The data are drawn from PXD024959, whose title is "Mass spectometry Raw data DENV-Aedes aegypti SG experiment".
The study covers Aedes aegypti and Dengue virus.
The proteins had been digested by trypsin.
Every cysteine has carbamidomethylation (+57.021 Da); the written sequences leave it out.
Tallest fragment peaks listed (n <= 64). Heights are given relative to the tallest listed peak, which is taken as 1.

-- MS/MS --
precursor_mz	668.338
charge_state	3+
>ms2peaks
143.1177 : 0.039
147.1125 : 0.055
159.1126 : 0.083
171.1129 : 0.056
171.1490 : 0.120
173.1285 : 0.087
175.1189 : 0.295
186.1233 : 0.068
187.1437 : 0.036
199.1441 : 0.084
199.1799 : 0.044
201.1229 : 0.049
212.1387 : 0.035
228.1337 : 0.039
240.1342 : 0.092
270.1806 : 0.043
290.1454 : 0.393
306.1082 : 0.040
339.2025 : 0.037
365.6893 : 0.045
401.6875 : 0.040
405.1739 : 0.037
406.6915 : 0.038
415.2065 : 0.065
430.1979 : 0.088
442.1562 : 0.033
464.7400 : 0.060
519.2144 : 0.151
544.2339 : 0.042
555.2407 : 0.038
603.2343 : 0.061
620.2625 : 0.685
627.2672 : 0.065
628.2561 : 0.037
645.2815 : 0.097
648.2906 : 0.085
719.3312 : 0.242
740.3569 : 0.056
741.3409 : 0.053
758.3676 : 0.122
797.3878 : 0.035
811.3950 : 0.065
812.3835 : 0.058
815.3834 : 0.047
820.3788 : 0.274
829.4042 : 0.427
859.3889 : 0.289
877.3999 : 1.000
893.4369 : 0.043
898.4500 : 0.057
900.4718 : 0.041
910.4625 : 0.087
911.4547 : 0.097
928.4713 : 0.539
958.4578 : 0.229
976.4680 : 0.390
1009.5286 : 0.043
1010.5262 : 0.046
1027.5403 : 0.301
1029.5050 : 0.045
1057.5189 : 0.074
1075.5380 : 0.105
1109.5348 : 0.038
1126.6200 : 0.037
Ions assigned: y1 175.1189; y2 290.1454; y3 405.1739; y4 519.2144; y5 620.2625; y6 719.3312; y7 820.3788; y8 877.3999; y9 976.4680; y10 1075.5380; b2 186.1233; b5 544.2339; b6 645.2815; b7 758.3676; b8 829.4042; b8++ 415.2065; b9 928.4713; b9++ 464.7400; b10 1027.5403; y5-NH3 603.2343; y7-H2O++ 401.6875; y8-H2O 859.3889; y9-H2O 958.4578; y10-H2O 1057.5189; b6-H2O 627.2672; b6-NH3 628.2561; b7-H2O 740.3569; b7-NH3 741.3409; b8-H2O 811.3950; b8-NH3 812.3835; b8-NH3++ 406.6915; b9-H2O 910.4625; b9-NH3 911.4547; b10-H2O 1009.5286; a9 900.4718; AV-CO internal 143.1177; AV internal 171.1129; VV-CO internal 171.1490; TV-CO internal 173.1285; VV internal 199.1441; TV internal 201.1229; AVV internal 270.1806; b10-H2O isotope 1010.5262
Interpretation: GKDENTIAVVVGTVTNDDR
Posterior probability: 99%
Modifications: none; Share of listed intensity explained: 87%; Backbone bonds with an ion: 15 of 18; Source protein: Large ribosomal subunit protein eL18 (RpL18, Q1HR62); Measured neutral mass: 2001.992 Da